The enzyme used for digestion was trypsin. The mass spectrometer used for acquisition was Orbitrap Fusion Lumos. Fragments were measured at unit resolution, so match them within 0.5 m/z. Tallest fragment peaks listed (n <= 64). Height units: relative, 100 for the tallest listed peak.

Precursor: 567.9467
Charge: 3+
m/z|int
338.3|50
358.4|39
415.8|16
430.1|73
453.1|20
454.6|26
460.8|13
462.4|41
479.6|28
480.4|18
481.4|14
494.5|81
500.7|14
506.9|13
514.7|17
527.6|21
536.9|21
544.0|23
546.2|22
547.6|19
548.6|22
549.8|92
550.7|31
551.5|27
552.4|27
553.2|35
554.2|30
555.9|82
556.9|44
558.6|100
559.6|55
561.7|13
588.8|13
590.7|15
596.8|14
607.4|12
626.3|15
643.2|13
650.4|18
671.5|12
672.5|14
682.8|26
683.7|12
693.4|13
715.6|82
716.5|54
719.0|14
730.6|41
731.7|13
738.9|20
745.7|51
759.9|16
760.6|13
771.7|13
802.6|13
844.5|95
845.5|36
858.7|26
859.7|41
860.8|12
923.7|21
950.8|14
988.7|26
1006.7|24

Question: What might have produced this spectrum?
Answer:
1. KPPGFAFIEFDDYR | 0.99

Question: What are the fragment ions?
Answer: 338.3 y2 | 358.4 y5++ | 430.1 b8++ | 479.6 y7++ | 494.5 b9++ | 527.6 b5 | 553.2 y8++ | 715.6 y5 | 738.9 y12++ | 745.7 b7 | 844.5 y6 | 845.5 y6 isotope | 858.7 b8

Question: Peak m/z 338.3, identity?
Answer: Assignment for m/z 338.3: y2, i.e. the last 2 residues (YR), charge 1+.

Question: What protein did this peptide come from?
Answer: Uncharacterized protein (SELMODRAFT_172361, D8RL16), residues 36 to 49; it is shared, with other genes numbering 1.

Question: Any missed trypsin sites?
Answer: No site was missed.

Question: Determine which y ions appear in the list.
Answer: y2, y5, y6, y7, y8 and y12.